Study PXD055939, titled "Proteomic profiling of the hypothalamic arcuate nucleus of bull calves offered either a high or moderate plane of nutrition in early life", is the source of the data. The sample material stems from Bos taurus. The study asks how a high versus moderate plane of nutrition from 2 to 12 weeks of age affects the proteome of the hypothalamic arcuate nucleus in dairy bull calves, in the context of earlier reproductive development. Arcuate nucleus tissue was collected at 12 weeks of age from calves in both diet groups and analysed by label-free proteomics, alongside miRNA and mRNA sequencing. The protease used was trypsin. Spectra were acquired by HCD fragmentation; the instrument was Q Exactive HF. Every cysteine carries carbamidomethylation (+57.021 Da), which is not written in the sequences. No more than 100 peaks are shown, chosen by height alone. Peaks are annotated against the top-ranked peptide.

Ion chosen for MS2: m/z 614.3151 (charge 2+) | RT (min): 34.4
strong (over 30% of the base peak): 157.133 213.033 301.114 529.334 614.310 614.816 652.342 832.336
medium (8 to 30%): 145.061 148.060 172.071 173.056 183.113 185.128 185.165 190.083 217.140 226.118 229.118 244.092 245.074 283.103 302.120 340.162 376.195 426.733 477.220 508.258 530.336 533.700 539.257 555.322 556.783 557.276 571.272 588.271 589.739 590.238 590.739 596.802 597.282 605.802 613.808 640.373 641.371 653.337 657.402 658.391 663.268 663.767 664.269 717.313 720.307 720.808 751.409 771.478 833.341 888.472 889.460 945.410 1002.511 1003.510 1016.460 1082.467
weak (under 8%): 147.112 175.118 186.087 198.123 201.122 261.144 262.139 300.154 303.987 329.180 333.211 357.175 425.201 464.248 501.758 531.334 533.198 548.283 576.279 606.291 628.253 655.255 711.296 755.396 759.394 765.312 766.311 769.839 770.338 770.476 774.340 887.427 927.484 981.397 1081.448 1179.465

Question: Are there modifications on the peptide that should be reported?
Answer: Modifications to report: none.

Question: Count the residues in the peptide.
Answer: 10 amino acid residues.

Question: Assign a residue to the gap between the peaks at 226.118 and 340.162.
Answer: The gap amounts to 114.044; the matching residue is asparagine (N) at residue mass 114.043.

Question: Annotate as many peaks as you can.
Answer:
- y1 +R, 175.118
- y3 +SN, 376.195
- y4 +Y, 539.257
- y5 +L, 652.342
- y6 +V, 751.409
- y7 +H, 888.472
- y8 +N, 1002.511
- y8++, 501.758
- b2 +PQ, 226.118
- b3 +N, 340.162
- b4 +H, 477.220
- y9-H2O++, 556.783
- y9-NH3++, 557.276
- a2, 198.123
- precursor-NH3++, 605.802
- precursor++, 614.310
- precursor++ iso1, 614.816
- y8 iso1, 1003.510

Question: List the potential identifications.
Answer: PQNHVLYSNR
Posterior probability: 99%
Alternative assignments: none close

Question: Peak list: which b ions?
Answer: b2, b3 and b4.

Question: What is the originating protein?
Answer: Stress-induced-phosphoprotein 1 (STIP1, Q3ZBZ8), residues 35 to 44.